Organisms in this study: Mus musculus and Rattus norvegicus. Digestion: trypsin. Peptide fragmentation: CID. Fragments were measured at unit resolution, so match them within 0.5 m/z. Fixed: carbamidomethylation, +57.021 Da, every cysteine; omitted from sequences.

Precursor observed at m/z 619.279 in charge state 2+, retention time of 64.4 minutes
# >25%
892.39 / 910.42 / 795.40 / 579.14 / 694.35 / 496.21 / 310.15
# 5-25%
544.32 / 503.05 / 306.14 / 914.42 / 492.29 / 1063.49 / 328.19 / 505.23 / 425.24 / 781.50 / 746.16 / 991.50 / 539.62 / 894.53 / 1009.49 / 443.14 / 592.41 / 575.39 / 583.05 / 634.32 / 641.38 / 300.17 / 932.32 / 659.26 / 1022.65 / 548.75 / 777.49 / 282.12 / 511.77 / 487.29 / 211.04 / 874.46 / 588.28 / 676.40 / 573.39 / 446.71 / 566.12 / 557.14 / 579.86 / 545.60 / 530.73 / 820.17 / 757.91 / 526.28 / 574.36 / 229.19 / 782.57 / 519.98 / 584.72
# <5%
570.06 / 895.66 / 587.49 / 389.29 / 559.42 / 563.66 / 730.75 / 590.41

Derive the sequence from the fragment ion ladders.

Precursor record: m/z 619.279 | charge 2+ | neutral mass 1236.543 Da.

With water plus a proton (19.018) as the starting point, the y ladder from the C-terminus reads:
y2 306.14: +287.12 = maybe M + R, or T + W; order not shown
y3 492.29: +186.15 = W
y4 579.14: +86.85 = S
y5 694.35: +115.21 = D
y6 795.40: +101.05 = T
y7 910.42: +115.02 = D
y8 1009.49: +99.07 = V
MH+ - last y ion: 228.06 = maybe D + L/I, or E + V, or M + P, or N + N; order not shown

Take a proton (1.007) as the start and read the b series from the N-terminus:
b2 229.19: +228.18 = maybe D + L/I, or E + V, or M + P, or N + N; order not shown
b3 328.19: +99.00 = V
b4 443.14: +114.95 = D
b5 544.32: +101.18 = T
b6 659.26: +114.94 = D
b8 932.32: +273.06 = maybe C(+57.02) + L/I, or S + W; order not shown
b9 1063.49: +131.17 = M
MH+ less water exceeds the last b ion by 156.05, corresponding to R

That gives <228.18>VDTDSWMR; these steps do not settle the rest.

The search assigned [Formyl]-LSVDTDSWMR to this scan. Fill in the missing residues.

228.18: [Formyl]-LS, 228.111 by calculation
Whole peptide: calculated 1236.544 Da, measured 1236.543.

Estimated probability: 85%
Peak labels:
m/z 306.14: y2
m/z 492.29: y3
m/z 579.14: y4
m/z 694.35: y5
m/z 795.40: y6
m/z 910.42: y7
m/z 1009.49: y8
m/z 505.23: y8(2+)
m/z 548.75: y9(2+)
m/z 229.19: b2
m/z 328.19: b3
m/z 443.14: b4
m/z 544.32: b5
m/z 659.26: b6
m/z 932.32: b8
m/z 1063.49: b9
m/z 676.40: y5-H2O
m/z 991.50: y8-H2O
m/z 496.21: y8-H2O(2+)
m/z 310.15: b3-H2O
m/z 425.24: b4-H2O
m/z 526.28: b5-H2O
m/z 641.38: b6-H2O
m/z 914.42: b8-H2O
m/z 300.17: a3